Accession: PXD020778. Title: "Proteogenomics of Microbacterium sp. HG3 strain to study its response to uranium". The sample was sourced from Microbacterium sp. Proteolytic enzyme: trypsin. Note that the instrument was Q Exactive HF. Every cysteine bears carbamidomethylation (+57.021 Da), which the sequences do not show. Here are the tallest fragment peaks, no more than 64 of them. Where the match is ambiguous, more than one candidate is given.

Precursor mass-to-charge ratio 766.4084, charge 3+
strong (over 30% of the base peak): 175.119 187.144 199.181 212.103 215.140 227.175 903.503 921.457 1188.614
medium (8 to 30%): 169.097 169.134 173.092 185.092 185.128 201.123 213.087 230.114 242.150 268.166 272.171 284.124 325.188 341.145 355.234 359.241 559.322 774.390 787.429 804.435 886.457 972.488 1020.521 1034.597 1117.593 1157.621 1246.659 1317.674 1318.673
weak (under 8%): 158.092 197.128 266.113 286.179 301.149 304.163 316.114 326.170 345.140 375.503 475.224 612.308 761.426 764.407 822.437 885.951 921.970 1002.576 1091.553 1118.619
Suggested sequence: LLQTAGADVEAVRADVEAEIAR [0.90]
Modified residues: none; Chemical formula: C97H165N29O35; Calculated monoisotopic mass: 2296.2023 Da; Backbone bonds with an ion: 8 of 21; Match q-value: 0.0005; Source protein: Chaperone protein ClpB (clpB_1, A0A4Y4B7Q1); Residues the ladder does not order: T4-A5, G6-D8, V9-D15, V16-E17, A18-E19, I20-A21
Matched peaks:
  199.181 a2
  175.119 y1
  227.175 b2
  355.234 b3
  787.429 y7
  359.241 y3
  559.322 y5
  158.092 y1-NH3
  885.951 y17^2
  764.407 y14^2
  301.149 QTA internal
Probable second peptide in the scan: ATGDPAVFWLDANR (2+), giving b2 173.092, b3 230.114, b4 345.140, y4 475.224, y6 774.390, y7 921.457, y8 1020.521, y10 1188.614